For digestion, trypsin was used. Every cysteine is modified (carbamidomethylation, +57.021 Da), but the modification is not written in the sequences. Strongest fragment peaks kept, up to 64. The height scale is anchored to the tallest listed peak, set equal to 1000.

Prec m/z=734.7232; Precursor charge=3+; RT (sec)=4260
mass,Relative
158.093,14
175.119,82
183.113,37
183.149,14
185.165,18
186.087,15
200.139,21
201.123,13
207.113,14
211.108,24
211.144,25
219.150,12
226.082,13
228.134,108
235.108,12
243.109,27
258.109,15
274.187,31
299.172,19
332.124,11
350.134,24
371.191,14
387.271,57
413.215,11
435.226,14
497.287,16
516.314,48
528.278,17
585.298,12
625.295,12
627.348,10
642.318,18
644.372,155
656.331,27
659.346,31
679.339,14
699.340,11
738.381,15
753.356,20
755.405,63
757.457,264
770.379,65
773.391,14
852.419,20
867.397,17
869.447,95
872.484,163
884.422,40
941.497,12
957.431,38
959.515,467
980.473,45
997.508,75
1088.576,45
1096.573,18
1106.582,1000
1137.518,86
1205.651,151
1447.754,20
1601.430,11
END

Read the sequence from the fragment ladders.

In neutral form, the 3+ precursor at m/z 734.7232 has a mass of 2201.148 Da.

y series, C-terminal residue first, counted from water plus a proton (19.018):
y1 175.119: +156.101 = R
y2 274.187: +99.068 = V
y3 387.271: +113.084 = L/I
y4 516.314: +129.043 = E
y5 644.372: +128.058 = Q
y6 757.457: +113.085 = L/I
y7 872.484: +115.027 = D
y8 959.515: +87.031 = S
y9 1106.582: +147.067 = F
y10 1205.651: +99.069 = V
y12 1447.754: +242.103 = possibly N + Q (order not shown)
From the end of the y ladder to the whole peptide (MH+): 754.40 = a stretch that the mass alone does not identify

b ions: N-terminus first, starting mass one proton (1.007):
b2 228.134: +227.127 = possibly A + R, or L/I + N, or Q + V (order not shown)
b3 299.172: +71.038 = A
b4 413.215: +114.043 = N
b6 656.331: +243.116 = possibly D + K, or G + W, or R + S (order not shown)
b7 755.405: +99.074 = V
b8 869.447: +114.042 = N
b9 997.508: +128.061 = Q
b10 1096.573: +99.065 = V

That gives <227.127>AN<243.116>VNQVFSDLQELVR; these steps do not settle the rest. Read L as L or I.

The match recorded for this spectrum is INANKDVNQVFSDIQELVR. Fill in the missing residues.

227.127 Da is IN, whose residues add up to 227.127.
243.116 Da is KD, whose residues add up to 243.122.
Total: 2201.144 Da calculated, 2201.148 Da from the precursor.

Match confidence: very strong
Peak labels:
y1: 175.12
y2: 274.19
y3: 387.27
y4: 516.31
y5: 644.37
y6: 757.46
y7: 872.48
y8: 959.52
y9: 1106.58
y10: 1205.65
y12: 1447.75
b2: 228.13
b3: 299.17
b4: 413.22
b6: 656.33
b7: 755.41
b8: 869.45
b8++: 435.23
b9: 997.51
b10: 1096.57
y1-NH3: 158.09
y5-NH3: 627.35
y8-H2O: 941.50
y9-H2O: 1088.58
b2-NH3: 211.11
b7-NH3: 738.38
b8-NH3: 852.42
b9-NH3: 980.47
a2: 200.14
int. NA: 186.09
int. FS-CO: 207.11
int. FS: 235.11
int. NQ: 243.11
int. QE: 258.11
int. FSD-H2O: 332.12
int. FSD: 350.13
int. IQE: 371.19